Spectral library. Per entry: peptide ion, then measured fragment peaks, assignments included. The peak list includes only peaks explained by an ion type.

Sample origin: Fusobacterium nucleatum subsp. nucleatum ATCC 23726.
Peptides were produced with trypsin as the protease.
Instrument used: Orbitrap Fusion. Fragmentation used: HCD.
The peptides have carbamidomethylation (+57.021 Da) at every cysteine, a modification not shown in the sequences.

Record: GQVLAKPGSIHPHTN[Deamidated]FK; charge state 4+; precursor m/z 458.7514
Mz 147.113 Int 451 y1
Mz 169.061 Int 661 b2-NH3
Mz 173.129 Int 195 internal SI-CO
Mz 183.113 Int 205 internal SI-H2O
Mz 185.166 Int 371 internal VL-CO
Mz 186.088 Int 913 b2
Mz 200.140 Int 537 internal AK
Mz 201.125 Int 87 internal SI
Mz 207.125 Int 85 internal HP-CO
Mz 213.161 Int 231 internal VL
Mz 235.120 Int 528 internal HP
Mz 242.114 Int 165 internal PGS
Mz 276.171 Int 127 y2-H2O
Mz 285.157 Int 99 b3
Mz 294.183 Int 999 y2
Mz 355.197 Int 108 internal PGSI
Mz 372.689 Int 145 y6²⁺
Mz 412.546 Int 66 y11³⁺
Mz 451.198 Int 365 internal PHTN[Deamidated]
Mz 492.259 Int 642 internal PGSIH
Mz 510.260 Int 243 y4
Mz 569.792 Int 74 y10²⁺
Mz 609.313 Int 162 y11-H2O²⁺
Mz 618.316 Int 730 y11²⁺
Mz 629.316 Int 89 y5-H2O
Mz 647.321 Int 236 y5
Mz 682.358 Int 90 y12²⁺
Mz 726.363 Int 236 y6-H2O
Mz 744.371 Int 870 y6
Mz 863.423 Int 88 y7-H2O
Mz 881.433 Int 101 y7
Mz 1138.558 Int 74 y10
Mz 1235.625 Int 174 y11
ID confidence: high

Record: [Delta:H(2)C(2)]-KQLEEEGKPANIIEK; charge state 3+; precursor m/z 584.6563
Mz 147.112 Int 230 y1
Mz 155.118 Int 167 b1
Mz 169.098 Int 54 internal PA
Mz 186.089 Int 52 internal AN
Mz 186.124 Int 346 internal GK
Mz 200.141 Int 52 internal NI-CO
Mz 228.134 Int 60 internal NI
Mz 243.135 Int 67 internal LE
Mz 258.146 Int 180 y2-H2O
Mz 266.153 Int 66 b2-NH3
Mz 276.157 Int 151 y2
Mz 283.143 Int 202 internal PAN
Mz 315.168 Int 59 internal EGK
Mz 389.236 Int 85 y3
Mz 392.734 Int 297 y7²⁺
Mz 508.276 Int 78 b4-NH3
Mz 525.301 Int 116 b4
Mz 578.985 Int 121 parent-NH3³⁺
Mz 616.365 Int 76 y5
Mz 617.320 Int 97 b11-NH3²⁺
Mz 637.328 Int 99 b5-NH3
Mz 654.347 Int 194 b5
Mz 673.857 Int 81 b12-NH3²⁺
Mz 682.366 Int 134 b12²⁺
Mz 687.407 Int 107 y6
Mz 783.390 Int 130 b6
Mz 784.457 Int 999 y7
Mz 823.390 Int 127 b7-NH3
Mz 840.419 Int 208 b7
Mz 968.501 Int 103 b8
ID confidence: fairly high